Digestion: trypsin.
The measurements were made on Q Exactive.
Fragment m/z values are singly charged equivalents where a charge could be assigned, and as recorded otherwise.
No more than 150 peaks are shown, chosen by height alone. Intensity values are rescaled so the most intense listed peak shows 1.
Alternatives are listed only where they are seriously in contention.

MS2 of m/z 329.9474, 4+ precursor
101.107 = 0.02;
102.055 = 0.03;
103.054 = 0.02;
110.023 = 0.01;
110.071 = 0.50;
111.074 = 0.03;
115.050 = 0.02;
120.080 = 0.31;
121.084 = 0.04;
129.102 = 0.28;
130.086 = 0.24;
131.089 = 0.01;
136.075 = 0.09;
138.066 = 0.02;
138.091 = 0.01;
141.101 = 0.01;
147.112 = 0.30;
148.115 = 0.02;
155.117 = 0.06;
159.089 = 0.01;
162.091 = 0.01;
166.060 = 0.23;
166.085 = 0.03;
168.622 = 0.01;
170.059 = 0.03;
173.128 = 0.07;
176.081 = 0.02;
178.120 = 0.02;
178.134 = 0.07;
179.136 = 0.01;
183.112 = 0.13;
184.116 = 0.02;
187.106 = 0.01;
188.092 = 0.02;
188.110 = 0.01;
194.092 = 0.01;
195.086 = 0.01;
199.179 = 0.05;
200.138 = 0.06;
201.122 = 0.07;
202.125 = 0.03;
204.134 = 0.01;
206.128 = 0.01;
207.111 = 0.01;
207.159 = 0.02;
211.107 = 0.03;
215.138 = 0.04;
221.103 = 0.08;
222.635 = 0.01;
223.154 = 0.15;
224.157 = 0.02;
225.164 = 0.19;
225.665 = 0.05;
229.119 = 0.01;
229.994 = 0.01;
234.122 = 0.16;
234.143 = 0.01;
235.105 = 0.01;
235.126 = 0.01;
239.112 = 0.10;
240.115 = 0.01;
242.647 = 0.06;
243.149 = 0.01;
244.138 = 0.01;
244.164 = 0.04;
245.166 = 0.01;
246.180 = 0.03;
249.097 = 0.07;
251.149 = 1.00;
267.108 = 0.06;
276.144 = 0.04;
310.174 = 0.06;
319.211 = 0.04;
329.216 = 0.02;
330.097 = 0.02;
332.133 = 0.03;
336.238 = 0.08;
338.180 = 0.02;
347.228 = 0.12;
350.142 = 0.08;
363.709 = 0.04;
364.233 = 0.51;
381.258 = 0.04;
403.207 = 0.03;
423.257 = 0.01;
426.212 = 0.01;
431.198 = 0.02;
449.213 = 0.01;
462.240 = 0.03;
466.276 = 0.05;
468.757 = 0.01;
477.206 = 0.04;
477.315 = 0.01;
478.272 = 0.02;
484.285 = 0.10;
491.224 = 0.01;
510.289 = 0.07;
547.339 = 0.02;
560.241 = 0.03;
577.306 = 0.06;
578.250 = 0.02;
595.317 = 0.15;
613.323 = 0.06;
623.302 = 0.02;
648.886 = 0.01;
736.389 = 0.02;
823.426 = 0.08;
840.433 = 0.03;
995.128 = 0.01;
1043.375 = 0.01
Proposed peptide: IHIINLEHTVK [confident, 99%]
PTMs: none
Monoisotopic mass: 1315.7612 Da
Precursor mass error: -0.6 ppm
Matched intensity: 63%
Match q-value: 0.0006
Residues whose order the peaks leave open: I1-H2
Explained peaks:
147.112 → y1
246.180 → y2
347.228 → y3
484.285 → y4
242.647 → y4++
613.323 → y5
363.709 → y6++
251.149 → b2
364.233 → b3
477.315 → b4
129.102 → y1-H2O
130.086 → y1-NH3
329.216 → y3-H2O
466.276 → y4-H2O
595.317 → y5-H2O
823.426 → y7-NH3
468.757 → y8-NH3++
223.154 → a2
336.238 → a3
173.128 → int. TV-CO
183.112 → int. TV-H2O
201.122 → int. TV
221.103 → int. HT-H2O
239.112 → int. HT
249.097 → int. EH-H2O
267.108 → int. EH
338.180 → int. HTV
478.272 → int. HIIN
101.107 → immonium K
102.055 → immonium E
110.071 → immonium H
111.074 → immonium H M+1
131.089 → y1-NH3 M+1
148.115 → y1 M+1
184.116 → int. TV-H2O M+1
224.157 → a2 M+1
240.115 → int. HT M+1
243.149 → y4++ M+1